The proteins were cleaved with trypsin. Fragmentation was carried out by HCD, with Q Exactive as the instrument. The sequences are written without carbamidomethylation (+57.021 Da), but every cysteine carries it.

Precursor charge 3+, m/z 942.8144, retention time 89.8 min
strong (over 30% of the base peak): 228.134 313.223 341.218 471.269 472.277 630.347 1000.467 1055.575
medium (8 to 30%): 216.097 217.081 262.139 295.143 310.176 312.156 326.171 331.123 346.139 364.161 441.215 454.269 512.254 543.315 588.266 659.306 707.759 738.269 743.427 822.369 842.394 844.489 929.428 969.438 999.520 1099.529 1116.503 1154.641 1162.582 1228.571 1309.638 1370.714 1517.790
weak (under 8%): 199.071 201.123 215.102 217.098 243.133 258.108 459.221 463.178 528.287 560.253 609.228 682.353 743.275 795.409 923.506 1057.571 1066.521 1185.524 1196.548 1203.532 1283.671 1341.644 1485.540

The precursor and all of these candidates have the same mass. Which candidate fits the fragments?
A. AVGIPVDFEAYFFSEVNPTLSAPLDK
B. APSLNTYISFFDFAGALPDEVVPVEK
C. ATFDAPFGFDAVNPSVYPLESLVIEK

AVGIPVDFEAYFFSEVNPTLSAPLDK (A). Ion types: b and y; matched: 18 for A, 1 for B and 0 for C.

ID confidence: near certain
Peak labels:
- y2, 262.14
- y4, 472.28
- y5, 543.32
- y6, 630.35
- y7, 743.43
- y8, 844.49
- y9 2+, 471.27
- y10, 1055.58
- y10 2+, 528.29
- y11, 1154.64
- y12, 1283.67
- y13, 1370.71
- y14, 1517.79
- b3, 228.13
- b4, 341.22
- b10, 999.52
- b11, 1162.58
- b12, 1309.64
- y4-H2O, 454.27
- y9-H2O, 923.51
- a4, 313.22
- int(SE-H2O), 199.07
- int(LS), 201.12
- int(VD), 215.10
- int(SE), 217.08
- int(FF), 295.14
- int(PVD), 312.16
- int(PLD), 326.17
- int(PVDF), 459.22
- int(PVDFE), 588.27
- int(PVDFEA), 659.31